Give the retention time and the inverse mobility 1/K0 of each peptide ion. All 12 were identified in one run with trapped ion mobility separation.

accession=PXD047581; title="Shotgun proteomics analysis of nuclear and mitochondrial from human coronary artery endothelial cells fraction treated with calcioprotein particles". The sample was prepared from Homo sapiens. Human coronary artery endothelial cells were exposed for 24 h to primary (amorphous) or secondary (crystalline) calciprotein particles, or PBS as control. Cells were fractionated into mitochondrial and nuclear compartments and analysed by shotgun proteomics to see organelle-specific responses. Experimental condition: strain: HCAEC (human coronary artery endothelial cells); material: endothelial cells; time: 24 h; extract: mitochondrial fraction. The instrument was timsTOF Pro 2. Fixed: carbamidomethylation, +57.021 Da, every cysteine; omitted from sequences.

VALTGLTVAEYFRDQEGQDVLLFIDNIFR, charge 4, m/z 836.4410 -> 1/K0 1.049, RT 54.5 min
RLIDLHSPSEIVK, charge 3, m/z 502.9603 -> 1/K0 0.849, RT 24.5 min
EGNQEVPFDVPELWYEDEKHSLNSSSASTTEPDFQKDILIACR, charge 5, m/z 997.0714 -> 1/K0 1.052, RT 46.5 min
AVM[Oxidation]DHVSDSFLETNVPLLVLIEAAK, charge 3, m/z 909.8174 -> 1/K0 1.132, RT 52.5 min
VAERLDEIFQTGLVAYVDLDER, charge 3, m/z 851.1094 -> 1/K0 1.089, RT 50.5 min
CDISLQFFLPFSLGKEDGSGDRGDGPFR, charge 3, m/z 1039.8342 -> 1/K0 1.069, RT 50.7 min
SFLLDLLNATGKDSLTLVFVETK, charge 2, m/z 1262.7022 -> 1/K0 1.370, RT 53.3 min
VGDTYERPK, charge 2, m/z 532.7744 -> 1/K0 0.841, RT 7.7 min
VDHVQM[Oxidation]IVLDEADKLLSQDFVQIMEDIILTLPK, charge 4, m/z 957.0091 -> 1/K0 1.151, RT 54.6 min
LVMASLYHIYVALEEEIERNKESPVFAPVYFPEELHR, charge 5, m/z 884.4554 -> 1/K0 1.089, RT 52.3 min
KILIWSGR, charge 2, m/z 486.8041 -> 1/K0 0.856, RT 20.8 min
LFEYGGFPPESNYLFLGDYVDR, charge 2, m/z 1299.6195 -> 1/K0 1.341, RT 51.5 min